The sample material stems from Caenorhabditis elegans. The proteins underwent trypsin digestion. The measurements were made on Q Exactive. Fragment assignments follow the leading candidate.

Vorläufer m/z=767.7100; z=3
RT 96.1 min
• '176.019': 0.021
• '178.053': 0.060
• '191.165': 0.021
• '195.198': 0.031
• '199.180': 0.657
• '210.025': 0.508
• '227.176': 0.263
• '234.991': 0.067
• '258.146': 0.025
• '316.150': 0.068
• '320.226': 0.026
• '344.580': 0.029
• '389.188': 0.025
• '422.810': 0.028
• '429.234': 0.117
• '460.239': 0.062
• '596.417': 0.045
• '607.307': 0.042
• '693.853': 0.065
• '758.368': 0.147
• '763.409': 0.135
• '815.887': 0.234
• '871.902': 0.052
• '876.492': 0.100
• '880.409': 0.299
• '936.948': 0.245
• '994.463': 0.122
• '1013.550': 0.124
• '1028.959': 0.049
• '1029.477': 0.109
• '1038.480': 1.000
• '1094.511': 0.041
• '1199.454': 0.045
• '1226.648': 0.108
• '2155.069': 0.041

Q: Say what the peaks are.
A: 460.239: y(4), 607.307: y(5), 763.409: y(6), 876.492: y(7), 1013.550: y(8), 693.853: y(12)++, 758.368: y(13)++, 815.887: y(14)++, 880.409: y(15)++, 936.948: y(16)++, 994.463: y(17)++, 1094.511: y(19)++, 227.176: b(2), 429.234: b(4), 258.146: y(2)-H2O, 199.180: a(2), 316.150: internal-ISD

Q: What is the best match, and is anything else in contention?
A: LISDIEDEC[Carbamidomethyl]GGVHIRFPSEK
P(correct): 99%

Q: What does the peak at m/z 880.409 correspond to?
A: m/z 880.409 is assigned as y(15)++, that is, the last 15 residues (EDECGGVHIRFPSEK), charge 2+.

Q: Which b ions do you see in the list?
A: b2 and b4.

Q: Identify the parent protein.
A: K Homology domain-containing protein (vgln-1, Q17832), residues 658 to 677.